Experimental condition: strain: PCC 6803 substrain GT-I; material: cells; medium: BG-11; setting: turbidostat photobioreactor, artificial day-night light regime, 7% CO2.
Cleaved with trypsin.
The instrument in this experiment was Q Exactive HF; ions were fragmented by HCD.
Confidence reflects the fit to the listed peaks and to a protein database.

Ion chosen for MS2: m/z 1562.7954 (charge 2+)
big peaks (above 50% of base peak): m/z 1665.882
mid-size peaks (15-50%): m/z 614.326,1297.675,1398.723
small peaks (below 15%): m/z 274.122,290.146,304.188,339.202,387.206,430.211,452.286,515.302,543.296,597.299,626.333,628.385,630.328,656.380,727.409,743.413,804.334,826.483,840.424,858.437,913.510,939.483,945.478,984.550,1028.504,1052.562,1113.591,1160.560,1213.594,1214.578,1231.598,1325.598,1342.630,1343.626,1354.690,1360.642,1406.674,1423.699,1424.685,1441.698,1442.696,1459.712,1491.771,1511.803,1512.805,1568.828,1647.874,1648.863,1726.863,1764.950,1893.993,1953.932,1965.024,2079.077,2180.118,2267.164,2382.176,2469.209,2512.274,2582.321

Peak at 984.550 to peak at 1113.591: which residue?
The gap amounts to 129.041; the matching residue is glutamate (E) at residue mass 129.043.

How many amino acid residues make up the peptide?
It has 30 residues.

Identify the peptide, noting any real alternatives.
{"GVLC[+57.0215]LLSDSTNAEVPGITPSEASVIPNLDR": 0.99}

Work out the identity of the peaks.
1665.882 (y16); 614.326 (y5); 1297.675 (y12); 1398.723 (y13); 1764.950 (y17); 727.409 (y6); 1459.712 (b14); 1893.993 (y18); 656.380 (b6); 1360.642 (b13); 1231.598 (b12); 1442.696 (b14-NH3); 543.296 (b5); 913.510 (y8); 1965.024 (y19); 1441.698 (b14-H2O); 984.550 (y9); 2469.209 (y24); 2079.077 (y20); 2267.164 (y22); 1648.863 (y16-NH3); 1568.828 (y15); 1343.626 (b13-NH3); 2382.176 (y23); 858.437 (b8); 2180.118 (y21); 1647.874 (y16-H2O); 743.413 (b7); 628.385 (a6); 387.206 (internal-LC[+57.0215]L); 1214.578 (b12-NH3); 274.122 (internal-LC[+57.0215]); 430.211 (b4); 1342.630 (b13-H2O); 290.146 (y2); 515.302 (a5); 1160.560 (b11); 945.478 (b9); 1726.863 (b17); 826.483 (y7); 1213.594 (b12-H2O); 1512.805 (y14 M+1); 840.424 (b8-H2O); 1511.803 (y14); 1113.591 (y10); 597.299 (y5-NH3); 1028.504 (b10-H2O)